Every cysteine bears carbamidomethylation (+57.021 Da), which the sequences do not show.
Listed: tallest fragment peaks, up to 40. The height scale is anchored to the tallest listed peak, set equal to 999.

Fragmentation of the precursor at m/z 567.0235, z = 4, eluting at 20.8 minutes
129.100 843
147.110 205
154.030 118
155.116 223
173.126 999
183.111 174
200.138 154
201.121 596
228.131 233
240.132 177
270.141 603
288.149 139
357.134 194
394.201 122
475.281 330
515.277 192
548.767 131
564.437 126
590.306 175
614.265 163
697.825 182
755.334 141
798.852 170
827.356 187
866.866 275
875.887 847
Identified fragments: 147.110: y1+ +K, 475.281: y4+ +EKA, 590.306: y5+ +D, 697.825: y12++, 755.334: y13++ +D, 798.852: y14++ +S, 827.356: y15++ +G, 875.887: y16++ +P, 201.121: b2+ +LS, 288.149: b3+ +S, 515.277: b5+ +LN, 129.100: y1-H2O+, 200.138: y2-H2O+, 183.111: b2-H2O+, 270.141: b3-H2O+, 173.126: a2+, 228.131: internal-LN, 357.134: internal-PGSD, 614.265: internal-PGSDEK
Suggested sequence: LSSLNPGSDEKTEETSDEKAK (probable)
Modified residues: none
Chemical formula: C92H153N25O41
Share of listed intensity explained: 85%
Cleavages seen: 10 of 20
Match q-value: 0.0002
Observed mass: 2264.065 Da
Residues whose order the peaks leave open: L1-S2, L4-N5, E10-S16, E18-A20

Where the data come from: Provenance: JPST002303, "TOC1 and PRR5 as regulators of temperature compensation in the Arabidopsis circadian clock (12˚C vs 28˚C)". Taxonomy: Arabidopsis thaliana. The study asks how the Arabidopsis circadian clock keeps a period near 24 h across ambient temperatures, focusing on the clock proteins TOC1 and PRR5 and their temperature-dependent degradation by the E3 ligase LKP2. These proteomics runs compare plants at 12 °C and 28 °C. Cleaved with trypsin. Acquisition details: instrument Orbitrap Exploris 480, fragmentation HCD.